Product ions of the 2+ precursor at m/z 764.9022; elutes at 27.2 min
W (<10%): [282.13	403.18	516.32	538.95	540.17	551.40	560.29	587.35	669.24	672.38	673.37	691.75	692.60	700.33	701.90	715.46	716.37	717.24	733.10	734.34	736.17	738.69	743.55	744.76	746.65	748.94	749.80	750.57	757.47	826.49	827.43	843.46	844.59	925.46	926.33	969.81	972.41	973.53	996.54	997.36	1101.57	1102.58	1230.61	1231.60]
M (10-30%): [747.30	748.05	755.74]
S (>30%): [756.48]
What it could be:
* (cam)-QLEEEQQALQKK, fair, 80%
Ion assignments: 516.32 y4, 843.46 y7, 1101.57 y9, 551.40 y9²⁺, 1230.61 y10, 996.54 b8-NH3, 755.74 parent-H2O²⁺, 844.59 y7 M+1, 997.36 b8-NH3 M+1, 1231.60 y10 M+1

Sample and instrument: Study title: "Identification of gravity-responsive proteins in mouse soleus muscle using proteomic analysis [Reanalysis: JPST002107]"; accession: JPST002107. This sample is of Mus musculus origin. Recorded for this sample: strain: C57BL/6J; material: soleus muscle; treatment: hypergravity. Proteins were digested with trypsin. Acquisition instrument: LTQ Orbitrap Elite. Fragments were measured at unit resolution, so match them within 0.5 m/z.